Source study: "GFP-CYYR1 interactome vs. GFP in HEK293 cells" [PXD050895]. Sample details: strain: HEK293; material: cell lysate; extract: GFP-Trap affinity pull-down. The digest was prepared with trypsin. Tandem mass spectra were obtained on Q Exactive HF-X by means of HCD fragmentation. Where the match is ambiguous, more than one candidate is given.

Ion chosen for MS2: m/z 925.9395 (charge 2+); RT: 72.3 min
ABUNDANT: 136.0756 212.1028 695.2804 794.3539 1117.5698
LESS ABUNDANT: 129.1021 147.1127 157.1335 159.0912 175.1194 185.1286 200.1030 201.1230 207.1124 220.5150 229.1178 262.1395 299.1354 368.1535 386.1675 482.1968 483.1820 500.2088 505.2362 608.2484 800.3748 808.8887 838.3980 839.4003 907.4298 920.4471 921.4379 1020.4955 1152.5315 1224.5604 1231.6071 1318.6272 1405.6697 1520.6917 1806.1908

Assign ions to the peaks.
147.1127 [y1 +K], 262.1395 [y2 +D], 505.2362 [y4 +GW], 608.2484 [y5 +C], 695.2804 [y6 +S], 794.3539 [y7 +V], 907.4298 [y8 +I], 1117.5698 [y10 +PI], 1231.6071 [y11 +N], 1318.6272 [y12 +S], 1405.6697 [y13 +S], 808.8887 [y15^2 +PN], 129.1021 [y1-H2O], 800.3748 [y15-NH3^2], 207.1124 [a2], 212.1028 [int. PN], 299.1354 [int. SPN], 386.1675 [int. SPNS], 500.2088 [int. PNSSN], 159.0912 [immonium W]

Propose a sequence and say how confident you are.
  FSPNSSNPIIVSCGWDK (prob. 0.99)

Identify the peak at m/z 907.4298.
m/z 907.4298 corresponds to y8, i.e. the last 8 residues (IVSCGWDK), charge 1+.

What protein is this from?
Small ribosomal subunit protein RACK1 (RACK1, P63244), residues 156 to 172.

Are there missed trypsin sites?
Count: 0.